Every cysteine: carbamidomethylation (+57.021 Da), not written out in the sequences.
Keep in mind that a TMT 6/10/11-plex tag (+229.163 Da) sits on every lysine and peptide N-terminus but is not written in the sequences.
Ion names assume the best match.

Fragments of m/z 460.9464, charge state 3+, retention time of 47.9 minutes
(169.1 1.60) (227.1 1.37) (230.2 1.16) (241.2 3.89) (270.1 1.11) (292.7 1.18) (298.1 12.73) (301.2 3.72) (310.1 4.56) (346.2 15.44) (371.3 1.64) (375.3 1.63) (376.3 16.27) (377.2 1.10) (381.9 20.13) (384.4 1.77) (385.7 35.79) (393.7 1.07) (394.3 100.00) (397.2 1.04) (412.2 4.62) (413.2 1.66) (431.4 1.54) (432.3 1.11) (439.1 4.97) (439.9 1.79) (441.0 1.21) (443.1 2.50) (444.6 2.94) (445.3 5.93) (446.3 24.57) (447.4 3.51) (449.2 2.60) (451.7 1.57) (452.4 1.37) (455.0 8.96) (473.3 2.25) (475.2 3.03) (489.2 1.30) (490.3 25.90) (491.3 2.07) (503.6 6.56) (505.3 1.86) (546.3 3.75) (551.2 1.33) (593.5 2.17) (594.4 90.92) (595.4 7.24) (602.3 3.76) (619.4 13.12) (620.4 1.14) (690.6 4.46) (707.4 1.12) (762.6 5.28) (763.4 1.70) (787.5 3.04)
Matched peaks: 394.3 [y5++]; 594.4 [b4]; 490.3 [y2]; 446.3 [b7++]; 381.9 [b6++]; 376.3 [y1]; 619.4 [y3]; 298.1 [b4++]; 455.0 [p-H2O+++]; 595.4 [b4 isotope]; 762.6 [b6]; 690.6 [y4]; 602.3 [y3-NH3]; 787.5 [y5]; 473.3 [y2-NH3]; 491.3 [y2 isotope]; 763.4 [b6 isotope]; 620.4 [y3 isotope]; 377.2 [y1 isotope]
Best match: GPPLPAENK, 99%
Precursor mass error: -0.3 ppm; Bond coverage: 5 of 8; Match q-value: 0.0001; From protein: Centrosomal protein of 41 kDa (CEP41, Q9BYV8); Protein's organism: Homo sapiens; Neutral mass: 1379.817 Da; Order not fixed by the main ion series: G1-L4

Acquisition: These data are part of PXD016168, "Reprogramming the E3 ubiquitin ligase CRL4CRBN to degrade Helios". The analysed material came from Homo sapiens. The sample: run type: fraction series; strain: Jurkat; material: cells; health: T-cell acute lymphoblastic leukemia cell line; time: 4 hours; tmt channels: vehicle (DMSO) x3, ALV1 1 µM, ALV2 1 µM; fraction: 10. The proteins underwent trypsin digestion. Mass spectrometer Orbitrap Fusion Lumos, fragmentation CID. Fragment tolerance: 0.5 m/z.